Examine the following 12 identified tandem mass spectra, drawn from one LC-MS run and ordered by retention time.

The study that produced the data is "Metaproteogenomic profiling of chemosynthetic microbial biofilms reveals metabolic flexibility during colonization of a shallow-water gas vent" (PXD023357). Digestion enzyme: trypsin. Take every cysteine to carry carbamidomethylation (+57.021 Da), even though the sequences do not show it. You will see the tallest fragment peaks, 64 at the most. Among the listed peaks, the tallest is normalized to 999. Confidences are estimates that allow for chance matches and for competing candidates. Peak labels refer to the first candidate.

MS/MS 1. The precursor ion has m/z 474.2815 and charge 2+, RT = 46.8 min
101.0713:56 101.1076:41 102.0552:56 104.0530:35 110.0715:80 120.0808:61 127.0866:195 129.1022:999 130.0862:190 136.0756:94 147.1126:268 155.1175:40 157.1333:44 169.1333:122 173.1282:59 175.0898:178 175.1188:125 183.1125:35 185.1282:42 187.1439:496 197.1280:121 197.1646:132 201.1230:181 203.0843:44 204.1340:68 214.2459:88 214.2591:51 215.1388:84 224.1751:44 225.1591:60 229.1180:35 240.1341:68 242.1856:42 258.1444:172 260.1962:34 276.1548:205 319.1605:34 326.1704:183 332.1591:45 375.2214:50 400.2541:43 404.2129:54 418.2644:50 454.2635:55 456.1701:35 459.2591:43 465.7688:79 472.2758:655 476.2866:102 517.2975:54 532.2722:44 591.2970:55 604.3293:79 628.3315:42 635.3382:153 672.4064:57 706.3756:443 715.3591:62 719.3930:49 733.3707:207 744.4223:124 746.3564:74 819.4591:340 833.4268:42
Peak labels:
y_1 +K: 147.1126
y_2 +E: 276.1548
y_3 +V: 375.2214
y_4 +P: 472.2758
y_5 +Y: 635.3382
y_6 +A: 706.3756
y_7 +L: 819.4591
b_2 +KL: 242.1856
b_4 +AY: 476.2866
b_6 +PV: 672.4064
y_1-H2O: 129.1022
y_1-NH3: 130.0862
y_2-H2O: 258.1444
y_4-H2O: 454.2635
b_2-H2O: 224.1751
b_2-NH3: 225.1591
b_4-NH3: 459.2591
a_1: 101.1076
p-NH3^2+: 465.7688
PVE internal: 326.1704
AYP internal: 332.1591
imm(E): 102.0552
imm(Y): 136.0756
ID: KLAYPVEK
Estimated confidence: firm, 99%
Bond coverage: 7 of 7

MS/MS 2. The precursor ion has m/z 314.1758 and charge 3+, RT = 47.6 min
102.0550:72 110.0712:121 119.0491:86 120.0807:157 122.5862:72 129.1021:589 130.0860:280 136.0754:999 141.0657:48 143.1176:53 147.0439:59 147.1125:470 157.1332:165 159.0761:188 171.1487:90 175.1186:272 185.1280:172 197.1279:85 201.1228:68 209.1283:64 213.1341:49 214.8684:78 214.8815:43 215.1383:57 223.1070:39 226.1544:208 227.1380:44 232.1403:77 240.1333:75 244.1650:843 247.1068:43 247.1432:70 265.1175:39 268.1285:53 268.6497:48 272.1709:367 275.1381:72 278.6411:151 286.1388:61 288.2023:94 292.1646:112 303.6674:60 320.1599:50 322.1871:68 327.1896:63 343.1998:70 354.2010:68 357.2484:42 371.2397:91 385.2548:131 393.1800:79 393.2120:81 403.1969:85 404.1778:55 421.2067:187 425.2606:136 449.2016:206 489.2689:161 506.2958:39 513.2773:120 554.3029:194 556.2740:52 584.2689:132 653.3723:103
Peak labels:
y_1 +K: 147.1125
y_2 +P: 244.1650
y_2^2+: 122.5862
y_3 +L: 357.2484
b_2 +YK: 292.1646
b_3 +E: 421.2067
b_4 +Y: 584.2689
y_1-H2O: 129.1021
y_1-NH3: 130.0860
y_2-H2O: 226.1544
y_2-NH3: 227.1380
b_2-NH3: 275.1381
b_3-H2O: 403.1969
b_3-NH3: 404.1778
a_3: 393.2120
a_4: 556.2740
imm(E): 102.0550
imm(Y): 136.0754
ID: YKEYLPK
Estimated confidence: firm, 98%
Bond coverage: 5 of 6

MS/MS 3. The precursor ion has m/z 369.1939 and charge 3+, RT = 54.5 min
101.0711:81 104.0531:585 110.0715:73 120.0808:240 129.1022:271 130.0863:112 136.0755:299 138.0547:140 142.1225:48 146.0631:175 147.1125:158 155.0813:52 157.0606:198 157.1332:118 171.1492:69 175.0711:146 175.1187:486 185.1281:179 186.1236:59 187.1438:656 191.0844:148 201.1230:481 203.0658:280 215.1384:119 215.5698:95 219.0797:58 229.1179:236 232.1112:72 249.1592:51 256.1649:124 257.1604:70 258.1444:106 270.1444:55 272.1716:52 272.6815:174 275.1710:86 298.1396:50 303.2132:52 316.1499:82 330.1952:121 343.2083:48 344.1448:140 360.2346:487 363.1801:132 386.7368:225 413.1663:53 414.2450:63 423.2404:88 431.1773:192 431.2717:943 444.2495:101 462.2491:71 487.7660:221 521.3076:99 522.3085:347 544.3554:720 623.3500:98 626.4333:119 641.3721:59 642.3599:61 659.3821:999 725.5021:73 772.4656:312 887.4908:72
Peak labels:
y_1 +K: 147.1125
y_2 +R: 303.2132
y_3 +Q: 431.2717
y_4 +L: 544.3554
y_4^2+: 272.6815
y_5 +D: 659.3821
y_5^2+: 330.1952
y_6 +L: 772.4656
y_6^2+: 386.7368
y_7 +D: 887.4908
y_7^2+: 444.2495
b_2 +M(+15.99)A: 219.0797
y_1-H2O: 129.1022
y_1-NH3: 130.0863
y_3-NH3: 414.2450
y_5-H2O: 641.3721
y_5-NH3: 642.3599
b_2-CH4SO: 155.0813
a_2: 191.0844
DL-CO internal: 201.1230
DL internal: 229.1179
DLD internal: 344.1448
imm(Q): 101.0711
imm(M): 104.0531
ID: M(+15.99)ADLDLQRK
Estimated confidence: firm, 99%
Bond coverage: 7 of 8

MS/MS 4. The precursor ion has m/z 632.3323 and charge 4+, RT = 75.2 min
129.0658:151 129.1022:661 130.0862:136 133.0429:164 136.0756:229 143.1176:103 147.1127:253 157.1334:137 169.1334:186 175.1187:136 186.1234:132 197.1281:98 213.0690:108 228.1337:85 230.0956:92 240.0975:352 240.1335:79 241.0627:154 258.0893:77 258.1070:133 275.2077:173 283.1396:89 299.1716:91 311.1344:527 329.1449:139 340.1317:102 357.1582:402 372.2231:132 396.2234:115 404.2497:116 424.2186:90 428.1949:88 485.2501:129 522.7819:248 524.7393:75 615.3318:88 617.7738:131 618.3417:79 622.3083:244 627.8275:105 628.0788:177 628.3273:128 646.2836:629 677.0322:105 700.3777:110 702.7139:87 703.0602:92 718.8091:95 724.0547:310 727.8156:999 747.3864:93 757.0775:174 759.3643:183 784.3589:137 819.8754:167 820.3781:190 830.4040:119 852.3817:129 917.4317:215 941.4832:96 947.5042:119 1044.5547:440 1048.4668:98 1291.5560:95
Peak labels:
y_1 +K: 147.1127
y_2 +K: 275.2077
y_3 +E: 404.2497
y_5 +VD: 618.3417
y_6 +E: 747.3864
y_8 +SL: 947.5042
y_9 +P: 1044.5547
y_9^2+: 522.7819
y_19^3+: 700.3777
y_20^3+ +A: 724.0547
y_21^3+ +V: 757.0775
b_2 +CP: 258.0893
b_3 +V: 357.1582
b_4 +A: 428.1949
y_1-H2O: 129.1022
y_1-NH3: 130.0862
a_1: 133.0429
a_2: 230.0956
p-H2O^4+: 627.8275
p-NH3^4+: 628.0788
p-NH3^4+ isotope: 628.3273
ID: CPVAAIRPAM(+15.99)VDGKPSLEVDEKK
Estimated confidence: firm, 99%
Bond coverage: 10 of 22

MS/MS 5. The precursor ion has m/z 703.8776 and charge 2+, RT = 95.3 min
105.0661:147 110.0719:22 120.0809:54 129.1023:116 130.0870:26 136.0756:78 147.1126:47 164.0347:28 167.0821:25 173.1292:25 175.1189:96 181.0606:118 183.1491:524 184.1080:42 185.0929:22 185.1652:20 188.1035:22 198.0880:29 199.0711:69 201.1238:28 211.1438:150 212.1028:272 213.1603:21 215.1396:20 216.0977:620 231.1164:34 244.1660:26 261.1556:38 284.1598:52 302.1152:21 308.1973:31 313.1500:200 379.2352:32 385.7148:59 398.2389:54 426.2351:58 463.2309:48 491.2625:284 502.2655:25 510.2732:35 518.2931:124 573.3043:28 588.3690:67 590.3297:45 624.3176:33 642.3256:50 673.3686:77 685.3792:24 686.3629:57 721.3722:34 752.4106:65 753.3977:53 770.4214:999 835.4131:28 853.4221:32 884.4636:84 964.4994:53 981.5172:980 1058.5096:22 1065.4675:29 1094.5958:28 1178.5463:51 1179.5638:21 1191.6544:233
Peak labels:
y_1 +K: 147.1126
y_2 +N: 261.1556
y_4 +AM: 463.2309
y_6 +PL: 673.3686
y_7 +P: 770.4214
y_7^2+: 385.7148
y_8 +N: 884.4636
y_9 +P: 981.5172
y_9^2+: 491.2625
y_10 +I: 1094.5958
y_11 +P: 1191.6544
b_2 +SQ: 216.0977
b_3 +P: 313.1500
b_4 +I: 426.2351
y_1-H2O: 129.1023
y_1-NH3: 130.0870
y_7-NH3: 753.3977
y_9-NH3: 964.4994
b_2-H2O: 198.0880
b_2-NH3: 199.0711
a_2: 188.1035
a_4: 398.2389
PI-CO internal: 183.1491
PN-CO internal: 184.1080
PI internal: 211.1438
PN internal: 212.1028
PIP internal: 308.1973
PPLA internal: 379.2352
PPLAM internal: 510.2732
PNPPLA internal: 590.3297
PPLAMN internal: 624.3176
ID: SQPIPNPPLAMNK
Estimated confidence: firm, 99%
Bond coverage: 9 of 12

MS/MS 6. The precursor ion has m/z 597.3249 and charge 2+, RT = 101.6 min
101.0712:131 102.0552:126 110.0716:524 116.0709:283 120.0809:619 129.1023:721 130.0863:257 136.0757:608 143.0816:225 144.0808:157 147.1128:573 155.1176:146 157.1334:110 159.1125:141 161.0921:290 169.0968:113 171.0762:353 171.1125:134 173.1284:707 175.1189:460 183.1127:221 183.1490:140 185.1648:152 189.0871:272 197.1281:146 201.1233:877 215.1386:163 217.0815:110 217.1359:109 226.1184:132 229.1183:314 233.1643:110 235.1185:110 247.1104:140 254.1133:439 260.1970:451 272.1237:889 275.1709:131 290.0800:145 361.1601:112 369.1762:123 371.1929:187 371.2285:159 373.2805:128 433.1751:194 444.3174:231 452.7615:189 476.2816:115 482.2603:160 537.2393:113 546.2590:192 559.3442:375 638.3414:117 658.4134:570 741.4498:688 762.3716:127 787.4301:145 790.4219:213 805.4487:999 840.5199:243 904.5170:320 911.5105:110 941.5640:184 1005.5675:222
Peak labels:
y_1 +K: 147.1128
y_2 +L: 260.1970
y_3 +I: 373.2805
y_4 +A: 444.3174
y_5 +D: 559.3442
y_6 +V: 658.4134
y_7 +M(+15.99): 805.4487
y_8 +V: 904.5170
y_8^2+: 452.7615
y_9 +T: 1005.5675
b_2 +ST: 189.0871
y_1-H2O: 129.1023
y_1-NH3: 130.0863
y_7-CH4SO: 741.4498
y_8-CH4SO: 840.5199
y_9-CH4SO: 941.5640
b_2-H2O: 171.0762
b_3-H2O: 272.1237
b_4-H2O: 371.1929
a_2: 161.0921
M(+15.99)VDA internal: 433.1751
ID: STTVM(+15.99)VDAILK
Estimated confidence: firm, 99%
Bond coverage: 9 of 10

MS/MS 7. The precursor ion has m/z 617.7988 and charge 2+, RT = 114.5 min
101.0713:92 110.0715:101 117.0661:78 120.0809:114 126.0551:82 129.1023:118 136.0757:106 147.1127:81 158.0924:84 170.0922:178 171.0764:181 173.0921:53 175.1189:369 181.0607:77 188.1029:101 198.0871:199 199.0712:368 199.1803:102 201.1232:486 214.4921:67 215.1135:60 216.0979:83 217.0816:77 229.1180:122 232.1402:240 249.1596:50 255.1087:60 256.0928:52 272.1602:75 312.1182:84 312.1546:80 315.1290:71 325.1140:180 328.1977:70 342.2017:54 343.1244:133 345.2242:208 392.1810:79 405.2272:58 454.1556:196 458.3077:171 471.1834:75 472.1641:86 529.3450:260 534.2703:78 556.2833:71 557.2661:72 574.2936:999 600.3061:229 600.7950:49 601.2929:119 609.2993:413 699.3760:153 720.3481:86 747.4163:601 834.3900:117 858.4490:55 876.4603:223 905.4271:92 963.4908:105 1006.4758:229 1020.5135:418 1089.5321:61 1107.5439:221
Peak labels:
y_1 +R: 175.1189
y_3 +MV: 405.2272
y_4 +E: 534.2703
y_5 +W: 720.3481
y_6 +N: 834.3900
y_7 +A: 905.4271
y_8 +T: 1006.4758
b_2 +DI: 229.1180
y_1-NH3: 158.0924
b_3-H2O: 312.1546
a_2: 201.1232
ID: DITANWEMVR
Estimated confidence: firm, 99%
Bond coverage: 7 of 9

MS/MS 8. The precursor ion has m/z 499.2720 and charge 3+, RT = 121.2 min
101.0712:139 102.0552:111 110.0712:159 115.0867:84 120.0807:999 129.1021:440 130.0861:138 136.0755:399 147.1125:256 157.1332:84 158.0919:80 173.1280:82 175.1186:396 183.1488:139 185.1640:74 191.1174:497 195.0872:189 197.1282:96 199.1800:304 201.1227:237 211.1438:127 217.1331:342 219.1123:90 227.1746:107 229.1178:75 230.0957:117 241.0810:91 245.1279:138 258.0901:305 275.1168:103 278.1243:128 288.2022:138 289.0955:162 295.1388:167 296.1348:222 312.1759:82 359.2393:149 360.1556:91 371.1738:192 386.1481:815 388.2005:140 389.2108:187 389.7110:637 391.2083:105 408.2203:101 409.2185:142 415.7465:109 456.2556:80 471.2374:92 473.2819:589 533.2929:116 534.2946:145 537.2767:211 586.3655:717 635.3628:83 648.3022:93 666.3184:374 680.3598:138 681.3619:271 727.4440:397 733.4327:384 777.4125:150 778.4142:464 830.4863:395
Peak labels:
y_1 +R: 175.1186
y_2 +L: 288.2022
y_3 +A: 359.2393
y_4 +N: 473.2819
y_5 +L: 586.3655
y_6 +F: 733.4327
y_7 +P: 830.4863
y_7^2+: 415.7465
b_2 +GH: 195.0872
b_3 +T: 296.1348
b_4 +L: 409.2185
b_5 +Q: 537.2767
b_6 +E: 666.3184
y_1-NH3: 158.0919
y_4-NH3: 456.2556
b_3-H2O: 278.1243
b_4-H2O: 391.2083
b_6-H2O: 648.3022
imm(Q): 101.0712
imm(E): 102.0552
imm(H): 110.0712
imm(F): 120.0807
ID: GHTLQEPFLNALR
Estimated confidence: firm, 99%
Bond coverage: 11 of 12

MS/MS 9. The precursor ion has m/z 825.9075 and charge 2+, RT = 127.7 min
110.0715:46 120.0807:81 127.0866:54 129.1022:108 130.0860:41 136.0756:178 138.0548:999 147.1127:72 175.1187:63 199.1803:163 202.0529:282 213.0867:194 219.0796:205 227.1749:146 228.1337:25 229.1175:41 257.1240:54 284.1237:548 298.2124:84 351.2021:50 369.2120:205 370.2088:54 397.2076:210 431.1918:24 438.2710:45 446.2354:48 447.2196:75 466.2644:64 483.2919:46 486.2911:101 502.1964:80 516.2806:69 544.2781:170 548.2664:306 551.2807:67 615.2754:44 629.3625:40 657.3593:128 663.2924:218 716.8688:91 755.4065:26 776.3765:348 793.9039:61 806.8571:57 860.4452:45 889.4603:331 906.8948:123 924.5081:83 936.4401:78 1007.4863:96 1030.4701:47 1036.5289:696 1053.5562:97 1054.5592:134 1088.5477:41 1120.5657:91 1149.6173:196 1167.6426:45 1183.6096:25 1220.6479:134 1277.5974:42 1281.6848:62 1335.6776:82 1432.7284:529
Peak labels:
y_1 +K: 147.1127
y_4 +GNE: 447.2196
y_5 +T: 548.2664
y_6 +D: 663.2924
y_7 +I: 776.3765
y_8 +I: 889.4603
y_9 +F: 1036.5289
y_10 +I: 1149.6173
y_11 +A: 1220.6479
y_12 +D: 1335.6776
y_13 +P: 1432.7284
y_13^2+: 716.8688
b_2 +AM(+15.99): 219.0796
b_5 +PDA: 502.1964
b_6 +I: 615.2754
y_1-H2O: 129.1022
y_1-NH3: 130.0860
b_6-CH4SO: 551.2807
p-CH4SO^2+: 793.9039
PDA internal: 284.1237
PDAI internal: 397.2076
PDAIF internal: 544.2781
PDAIFI internal: 657.3593
imm(F): 120.0807
ID: AM(+15.99)PDAIFIIDTGNEK
Estimated confidence: firm, 99%
Bond coverage: 11 of 14

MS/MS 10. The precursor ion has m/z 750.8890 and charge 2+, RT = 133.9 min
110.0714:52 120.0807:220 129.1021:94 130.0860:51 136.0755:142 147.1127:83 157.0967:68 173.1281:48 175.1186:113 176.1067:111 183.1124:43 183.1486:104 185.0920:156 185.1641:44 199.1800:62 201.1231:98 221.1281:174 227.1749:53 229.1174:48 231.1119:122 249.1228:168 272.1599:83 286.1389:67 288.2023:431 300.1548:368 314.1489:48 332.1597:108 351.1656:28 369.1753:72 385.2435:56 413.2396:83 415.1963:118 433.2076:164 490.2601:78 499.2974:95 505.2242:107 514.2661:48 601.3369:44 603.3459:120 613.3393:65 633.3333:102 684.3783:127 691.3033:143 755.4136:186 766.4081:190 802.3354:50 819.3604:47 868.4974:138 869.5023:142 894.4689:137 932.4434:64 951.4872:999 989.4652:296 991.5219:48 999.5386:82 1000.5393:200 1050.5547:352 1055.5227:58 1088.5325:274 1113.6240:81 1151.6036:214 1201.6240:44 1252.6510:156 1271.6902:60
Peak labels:
y_1 +K: 147.1127
y_5: 505.2242
y_6 +W: 691.3033
y_7 +Q: 819.3604
y_8 +L: 932.4434
y_9 +G: 989.4652
y_10 +V: 1088.5325
y_11 +I: 1201.6240
b_3 +ADL: 300.1548
b_4 +I: 413.2396
y_1-H2O: 129.1021
y_1-NH3: 130.0860
y_7-NH3: 802.3354
a_3: 272.1599
a_4: 385.2435
ID: ADLIVGLQWGDEGK
Estimated confidence: firm, 99%
Bond coverage: 8 of 13

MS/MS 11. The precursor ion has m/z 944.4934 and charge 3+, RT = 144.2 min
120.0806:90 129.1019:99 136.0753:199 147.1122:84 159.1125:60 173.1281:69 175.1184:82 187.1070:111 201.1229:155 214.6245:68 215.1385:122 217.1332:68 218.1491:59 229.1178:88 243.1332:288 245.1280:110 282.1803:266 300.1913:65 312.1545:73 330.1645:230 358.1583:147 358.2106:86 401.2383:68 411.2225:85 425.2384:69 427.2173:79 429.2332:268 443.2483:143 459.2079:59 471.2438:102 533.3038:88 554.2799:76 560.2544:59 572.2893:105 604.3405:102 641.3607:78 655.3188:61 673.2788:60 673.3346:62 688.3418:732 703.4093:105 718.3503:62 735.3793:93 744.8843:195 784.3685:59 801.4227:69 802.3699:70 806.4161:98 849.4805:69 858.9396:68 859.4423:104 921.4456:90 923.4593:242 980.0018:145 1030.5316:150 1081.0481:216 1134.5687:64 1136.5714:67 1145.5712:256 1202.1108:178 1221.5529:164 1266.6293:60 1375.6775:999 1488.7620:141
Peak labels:
y_1 +K: 147.1122
y_6: 703.4093
y_11: 1134.5687
y_14 +PGS: 1375.6775
y_14^2+: 688.3418
y_15 +L: 1488.7620
y_15^2+: 744.8843
y_16^2+ +I: 801.4227
y_17^2+ +D: 858.9396
y_18^2+ +E: 923.4593
y_19^2+ +I: 980.0018
y_20^2+ +T: 1030.5316
y_21^2+ +T: 1081.0481
y_22^2+ +E: 1145.5712
y_23^2+ +I: 1202.1108
y_24^2+ +E: 1266.6293
b_2 +VS: 187.1070
b_3 +L: 300.1913
b_4 +E: 429.2332
y_1-H2O: 129.1019
y_22-H2O^2+: 1136.5714
b_3-H2O: 282.1803
b_4-H2O: 411.2225
a_2: 159.1125
a_4: 401.2383
SL-CO internal: 173.1281
SL internal: 201.1229
TI internal: 215.1385
DI internal: 229.1178
LE internal: 243.1332
SLE-H2O internal: 312.1545
SLE internal: 330.1645
IED internal: 358.1583
SLEI internal: 443.2483
TIED internal: 459.2079
IEDI internal: 471.2438
y_17^2+ isotope: 859.4423
ID: VSLEIETTIEDILPGSGTSADRPTTTK
Estimated confidence: firm, 99%
Bond coverage: 15 of 26
Further peaks fit a co-eluting peptide: LAISQAAVPFIYGNYGDQNAMASGLTR (3+), giving y_1 175.1184, y_5 533.3038, y_6 604.3405, y_7 735.3793, y_8 806.4161

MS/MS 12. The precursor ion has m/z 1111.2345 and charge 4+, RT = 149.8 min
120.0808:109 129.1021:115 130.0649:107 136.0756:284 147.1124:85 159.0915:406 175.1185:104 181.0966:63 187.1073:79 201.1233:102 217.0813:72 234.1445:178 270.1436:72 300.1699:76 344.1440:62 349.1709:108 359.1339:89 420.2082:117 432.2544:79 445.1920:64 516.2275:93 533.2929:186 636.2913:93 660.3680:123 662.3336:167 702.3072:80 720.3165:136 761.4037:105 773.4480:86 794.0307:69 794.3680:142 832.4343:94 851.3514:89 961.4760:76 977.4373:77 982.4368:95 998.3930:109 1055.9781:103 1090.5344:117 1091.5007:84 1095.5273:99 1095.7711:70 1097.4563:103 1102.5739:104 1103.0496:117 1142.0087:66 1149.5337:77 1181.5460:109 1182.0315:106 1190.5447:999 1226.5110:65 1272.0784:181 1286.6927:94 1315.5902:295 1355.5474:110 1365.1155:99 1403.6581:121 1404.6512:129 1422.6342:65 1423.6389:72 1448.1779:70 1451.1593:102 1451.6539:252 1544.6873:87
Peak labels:
y_1 +K: 147.1124
y_2 +S: 234.1445
y_3 +D: 349.1709
y_4 +A: 420.2082
y_5 +L: 533.2929
y_6 +E: 662.3336
y_7 +V: 761.4037
y_8 +A: 832.4343
y_9 +E: 961.4760
y_10 +E: 1090.5344
y_13 +SPE: 1403.6581
y_17^3+: 636.2913
y_18^2+ +G: 982.4368
y_19^2+ +F: 1055.9781
y_20^2+ +A: 1091.5007
y_21^2+ +T: 1142.0087
y_22^2+ +P: 1190.5447
y_22^3+: 794.0307
y_23^2+ +Y: 1272.0784
y_24^2+ +S: 1315.5902
y_25^2+ +V: 1365.1155
y_26^2+ +D: 1422.6342
y_27^2+ +G: 1451.1593
b_3 +LDD: 344.1440
b_4 +T: 445.1920
b_5 +A: 516.2275
b_7 +GF: 720.3165
b_8 +M: 851.3514
b_9 +M(+15.99): 998.3930
b_10 +V: 1097.4563
b_11 +E: 1226.5110
b_12 +E: 1355.5474
y_1-H2O: 129.1021
y_22-H2O^2+: 1181.5460
y_22-NH3^2+: 1182.0315
b_7-H2O: 702.3072
a_2: 201.1233
VS internal: 187.1073
DT internal: 217.0813
PTA internal: 270.1436
WGD internal: 359.1339
imm(F): 120.0808
imm(Y): 136.0756
imm(W): 159.0915
y_22^3+ isotope: 794.3680
y_13 isotope: 1404.6512
y_27^2+ isotope: 1451.6539
ID: LDDTAGFMM(+15.99)VEEWGDVSYPTAFGMEDKSPEEEAVELADSK
Estimated confidence: good, 85%
Not ruled out: LDDTAGFM(+15.99)MVEEWGDVSYPTAFGMEDKSPEEEAVELADSK [speculative, 10%]
Localization is not certain.
Bond coverage: 31 of 39